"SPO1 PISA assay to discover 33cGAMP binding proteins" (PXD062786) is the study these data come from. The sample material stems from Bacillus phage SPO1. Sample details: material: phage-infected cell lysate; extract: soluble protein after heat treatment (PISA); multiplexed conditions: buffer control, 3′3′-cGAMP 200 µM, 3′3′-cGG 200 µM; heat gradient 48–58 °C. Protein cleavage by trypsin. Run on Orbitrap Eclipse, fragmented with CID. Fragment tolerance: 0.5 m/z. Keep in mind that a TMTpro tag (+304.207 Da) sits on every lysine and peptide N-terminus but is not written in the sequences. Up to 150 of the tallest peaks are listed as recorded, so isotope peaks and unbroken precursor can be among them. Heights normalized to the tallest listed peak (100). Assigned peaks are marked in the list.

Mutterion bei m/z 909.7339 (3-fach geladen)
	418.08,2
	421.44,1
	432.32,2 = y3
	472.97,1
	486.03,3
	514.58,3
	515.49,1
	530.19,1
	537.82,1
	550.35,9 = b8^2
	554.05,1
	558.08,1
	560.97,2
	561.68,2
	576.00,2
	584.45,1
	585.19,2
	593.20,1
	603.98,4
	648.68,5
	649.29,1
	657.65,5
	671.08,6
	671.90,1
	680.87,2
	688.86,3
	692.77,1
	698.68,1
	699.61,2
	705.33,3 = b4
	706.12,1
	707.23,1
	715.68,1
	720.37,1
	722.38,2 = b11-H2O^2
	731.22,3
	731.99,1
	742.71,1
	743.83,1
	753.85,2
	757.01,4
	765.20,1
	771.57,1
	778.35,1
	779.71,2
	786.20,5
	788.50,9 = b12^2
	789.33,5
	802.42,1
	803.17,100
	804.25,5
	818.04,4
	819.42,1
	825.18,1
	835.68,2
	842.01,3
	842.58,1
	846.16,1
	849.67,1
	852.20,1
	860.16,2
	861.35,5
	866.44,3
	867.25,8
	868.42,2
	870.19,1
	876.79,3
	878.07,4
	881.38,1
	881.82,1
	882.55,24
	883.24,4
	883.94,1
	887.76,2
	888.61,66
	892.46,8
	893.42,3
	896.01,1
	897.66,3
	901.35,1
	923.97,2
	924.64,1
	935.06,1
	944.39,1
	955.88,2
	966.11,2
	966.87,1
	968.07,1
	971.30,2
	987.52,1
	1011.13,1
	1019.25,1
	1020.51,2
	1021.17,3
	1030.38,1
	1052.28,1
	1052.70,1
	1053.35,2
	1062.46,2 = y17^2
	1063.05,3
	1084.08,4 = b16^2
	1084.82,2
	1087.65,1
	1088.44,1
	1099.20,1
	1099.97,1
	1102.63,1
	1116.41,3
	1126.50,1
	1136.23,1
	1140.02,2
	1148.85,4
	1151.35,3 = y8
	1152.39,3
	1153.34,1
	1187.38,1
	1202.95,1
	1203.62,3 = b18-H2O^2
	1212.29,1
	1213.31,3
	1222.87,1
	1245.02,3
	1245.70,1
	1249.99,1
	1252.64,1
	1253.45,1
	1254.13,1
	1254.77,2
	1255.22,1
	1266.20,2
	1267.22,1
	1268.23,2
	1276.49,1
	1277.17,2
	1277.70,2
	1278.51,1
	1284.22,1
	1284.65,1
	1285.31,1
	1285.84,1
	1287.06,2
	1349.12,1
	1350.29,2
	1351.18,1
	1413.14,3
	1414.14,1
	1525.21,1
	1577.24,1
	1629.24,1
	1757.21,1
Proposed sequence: IGETHEGASQM[Oxidation]DWM[Oxidation]EQEQER (prob. 99%)
PTMs: oxidation on M11 and oxidation on M14 | Bond coverage: 6 of 19 | Neutral mass: 2726.180 Da